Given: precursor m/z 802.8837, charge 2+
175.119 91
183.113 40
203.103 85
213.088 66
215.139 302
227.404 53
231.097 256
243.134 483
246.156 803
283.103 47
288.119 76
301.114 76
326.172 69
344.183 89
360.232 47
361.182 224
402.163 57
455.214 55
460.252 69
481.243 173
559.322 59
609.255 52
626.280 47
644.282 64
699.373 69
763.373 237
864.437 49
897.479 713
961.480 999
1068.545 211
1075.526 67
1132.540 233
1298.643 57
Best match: IETEGNPTGM(+15.99)VVDAR
Estimated confidence: 0.99
PTMs: oxidation on M10; Molecular formula: C65H109N19O26S; Calculated monoisotopic mass: 1603.7512 Da; Mass error: +1.0 ppm; Share of listed intensity explained: 96%; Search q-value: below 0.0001; Protein: Glycine oxidase (Pden_0041, A1AY14); Neutral mass: 1603.753 Da; Stretches of unproven order: I1-E2, G9-M10
Explained peaks: 961.480 -> y9 | 246.156 -> y2 | 897.479 -> y9-CH4SO | 243.134 -> b2 | 215.139 -> a2 | 231.097 -> internal-ET | 763.373 -> y7 | 1132.540 -> y11 | 361.182 -> y3 | 1068.545 -> y11-CH4SO | 481.243 -> y9++ | 175.119 -> y1 | 344.183 -> b3 | 203.103 -> internal-ET-CO | 301.114 -> internal-EGN | 288.119 -> internal-TEG | 460.252 -> y4 | 326.172 -> b3-H2O | 1075.526 -> y10 | 213.088 -> internal-ET-H2O | 644.282 -> b6 | 559.322 -> y5 | 402.163 -> internal-TEGN | 1298.643 -> y13-CH4SO | 455.214 -> b4-H2O | 864.437 -> y8 | 283.103 -> internal-EGN-H2O | 626.280 -> b6-H2O

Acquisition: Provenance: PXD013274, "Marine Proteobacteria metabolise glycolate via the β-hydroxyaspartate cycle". Biological source: Paracoccus denitrificans PD1222. Recorded for this sample: strain: PD1222; material: cells; time: mid-exponential phase; extract: SDS lysate, tryptic peptides (SP3). The proteins were cleaved with trypsin. Acquisition instrument: Q Exactive.